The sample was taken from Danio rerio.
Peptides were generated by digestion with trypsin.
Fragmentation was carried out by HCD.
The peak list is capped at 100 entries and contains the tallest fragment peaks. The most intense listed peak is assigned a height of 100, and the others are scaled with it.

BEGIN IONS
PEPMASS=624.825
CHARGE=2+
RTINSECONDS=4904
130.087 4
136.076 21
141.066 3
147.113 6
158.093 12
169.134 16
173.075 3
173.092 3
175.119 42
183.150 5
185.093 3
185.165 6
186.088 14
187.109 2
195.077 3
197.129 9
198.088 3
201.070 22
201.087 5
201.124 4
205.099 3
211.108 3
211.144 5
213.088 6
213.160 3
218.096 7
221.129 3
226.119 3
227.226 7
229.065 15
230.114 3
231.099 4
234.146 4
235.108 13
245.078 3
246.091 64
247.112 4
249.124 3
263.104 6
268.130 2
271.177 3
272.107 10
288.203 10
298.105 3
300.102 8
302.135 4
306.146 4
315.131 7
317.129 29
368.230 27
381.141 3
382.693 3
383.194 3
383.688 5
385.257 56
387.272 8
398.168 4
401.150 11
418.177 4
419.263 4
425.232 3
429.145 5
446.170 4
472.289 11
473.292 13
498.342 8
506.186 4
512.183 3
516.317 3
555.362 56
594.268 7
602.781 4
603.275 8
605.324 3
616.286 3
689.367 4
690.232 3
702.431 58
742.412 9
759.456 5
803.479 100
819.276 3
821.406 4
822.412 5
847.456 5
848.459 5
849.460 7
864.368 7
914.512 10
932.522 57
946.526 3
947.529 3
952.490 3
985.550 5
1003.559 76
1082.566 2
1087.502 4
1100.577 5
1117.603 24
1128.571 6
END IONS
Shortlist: {"MNAETFGIPLR": "weak", "MNAETFGLPLR": "weak"}
Mass alone cannot separate the I and L versions.
Observed mass: 1247.635 Da
Assigned peaks (top candidate): 158.093: y1-NH3+ | 173.092: AE-CO internal | 175.119: y1+ | 183.150: IP-CO internal | 186.088: NA internal | 201.087: AE internal | 205.099: FG internal | 211.144: IP internal | 213.088: ET-H2O internal | 218.096: a2+ | 221.129: TF-CO internal | 229.065: b2-NH3+ | 231.099: ET internal | 246.091: b2+ | 249.124: TF internal | 271.177: y2-NH3+ | 288.203: y2+ | 300.102: b3-NH3+ | 302.135: AET internal | 306.146: TFG internal | 315.131: NAE internal | 317.129: b3+ | 368.230: y3-NH3+ | 385.257: y3+ | 418.177: a4+ | 429.145: b4-NH3+ | 446.170: b4+ | 498.342: y4+ | 555.362: y5+ | 702.431: y6+ | 803.479: y7+ | 914.512: y8-H2O+ | 932.522: y8+ | 985.550: y9-H2O+ | 1003.559: y9+ | 1100.577: y10-NH3+ | 1117.603: y10+